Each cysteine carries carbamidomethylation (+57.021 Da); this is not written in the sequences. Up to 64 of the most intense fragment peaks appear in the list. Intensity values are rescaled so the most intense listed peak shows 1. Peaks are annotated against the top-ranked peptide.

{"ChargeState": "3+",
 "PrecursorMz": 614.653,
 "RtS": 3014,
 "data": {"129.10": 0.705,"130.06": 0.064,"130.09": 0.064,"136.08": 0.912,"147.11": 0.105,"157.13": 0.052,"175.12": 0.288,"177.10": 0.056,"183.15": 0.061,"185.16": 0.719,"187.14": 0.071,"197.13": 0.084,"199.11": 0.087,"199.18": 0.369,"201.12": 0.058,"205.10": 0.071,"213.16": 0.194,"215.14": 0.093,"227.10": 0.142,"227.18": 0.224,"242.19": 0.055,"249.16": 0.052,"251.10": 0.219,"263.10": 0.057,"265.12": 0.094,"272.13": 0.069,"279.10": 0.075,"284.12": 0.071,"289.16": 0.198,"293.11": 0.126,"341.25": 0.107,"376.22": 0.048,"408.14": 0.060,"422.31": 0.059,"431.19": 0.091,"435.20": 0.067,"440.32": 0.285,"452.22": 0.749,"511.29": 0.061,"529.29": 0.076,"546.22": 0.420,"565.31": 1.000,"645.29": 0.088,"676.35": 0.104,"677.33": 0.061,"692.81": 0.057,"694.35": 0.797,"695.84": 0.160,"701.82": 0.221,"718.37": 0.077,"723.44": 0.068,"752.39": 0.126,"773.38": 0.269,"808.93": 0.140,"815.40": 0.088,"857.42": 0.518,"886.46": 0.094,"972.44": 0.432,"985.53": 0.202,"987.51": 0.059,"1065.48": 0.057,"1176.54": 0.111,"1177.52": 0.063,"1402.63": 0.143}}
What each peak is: 175.12 [y1 +R], 289.16 [y2 +N], 452.22 [y3 +Y], 565.31 [y4 +L], 694.35 [y5 +E], 857.42 [y6 +Y], 972.44 [y7 +D], 1176.54 [y9 +GF], 1402.63 [y11 +PE], 701.82 [y11²⁺], 815.40 [y13²⁺ +KV], 213.16 [b2 +VI], 341.25 [b3 +K], 440.32 [b4 +V], 723.44 [b7 +PEG], 985.53 [b9 +FD], 272.13 [y2-NH3], 435.20 [y3-NH3], 676.35 [y5-H2O], 677.33 [y5-NH3], 692.81 [y11-H2O²⁺], 422.31 [b4-H2O], 185.16 [a2], 177.10 [internal-GF-CO], 197.13 [internal-VP], 199.11 [internal-PE-CO], 205.10 [internal-GF], 227.10 [internal-PE], 242.19 [internal-IK], 251.10 [internal-DY-CO], 263.10 [internal-FD], 265.12 [internal-YE-CO], 279.10 [internal-DY], 284.12 [internal-PEG], 293.11 [internal-YE], 408.14 [internal-DYE], 431.19 [internal-PEGF], 546.22 [internal-PEGFD], 136.08 [immonium Y]
Top candidate: VIKVPEGFDYELYNR, probability 0.99
Elemental formula: C86H128N20O25 | Bond coverage: 12 of 14 | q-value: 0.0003 | Neutral mass: 1840.937 Da

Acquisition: The digestion used trypsin. The mass spectrometer was Q Exactive HF.